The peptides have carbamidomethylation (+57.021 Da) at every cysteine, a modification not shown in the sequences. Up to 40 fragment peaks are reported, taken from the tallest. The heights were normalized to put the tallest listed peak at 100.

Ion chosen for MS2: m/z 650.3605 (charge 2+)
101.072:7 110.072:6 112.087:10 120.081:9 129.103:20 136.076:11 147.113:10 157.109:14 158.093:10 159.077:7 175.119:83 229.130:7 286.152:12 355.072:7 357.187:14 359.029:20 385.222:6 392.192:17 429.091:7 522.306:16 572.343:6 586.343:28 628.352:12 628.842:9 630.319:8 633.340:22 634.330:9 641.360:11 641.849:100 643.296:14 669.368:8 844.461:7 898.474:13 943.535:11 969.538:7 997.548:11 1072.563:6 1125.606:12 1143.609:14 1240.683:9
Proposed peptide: RAEVVNTQVQR
Assignment confidence: very high
Mods: none
Bonds covered: 8 of 10
Protein's organism: Ectocarpus siliculosus
Stretches of unproven order: V5-N6, T7-Q8
Fragment ions:
101.072 7 imm Q
110.072 6 n/a
112.087 10 imm R-NH3
120.081 9 n/a
129.103 20 n/a
136.076 11 n/a
147.113 10 n/a
157.109 14 y1-H2O
158.093 10 y1-NH3
159.077 7 n/a
175.119 83 y1
229.130 7 n/a
286.152 12 y2-NH3
355.072 7 n/a
357.187 14 b3
359.029 20 n/a
385.222 6 y3-NH3
392.192 17 n/a
429.091 7 n/a
522.306 16 n/a
572.343 6 n/a
586.343 28 n/a
628.352 12 n/a
628.842 9 n/a
630.319 8 n/a
633.340 22 n/a
634.330 9 n/a
641.360 11 parent-H2O²⁺
641.849 100 parent-NH3²⁺
643.296 14 n/a
669.368 8 b6
844.461 7 y7
898.474 13 b8
943.535 11 y8
969.538 7 n/a
997.548 11 b9
1072.563 6 y9
1125.606 12 b10
1143.609 14 y10
1240.683 9 n/a

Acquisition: Sampled organism(s): Ectocarpus siliculosus. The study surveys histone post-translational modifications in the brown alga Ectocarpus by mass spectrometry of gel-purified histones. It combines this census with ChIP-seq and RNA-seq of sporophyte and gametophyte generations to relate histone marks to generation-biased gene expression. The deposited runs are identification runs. Sample details: strain: Ec32; material: histones from isolated nuclei; extract: acid-extracted histones, SDS-PAGE gel band, protease digest. The proteins were cleaved with trypsin. How were the spectra acquired? On Q Exactive HF-X, using HCD.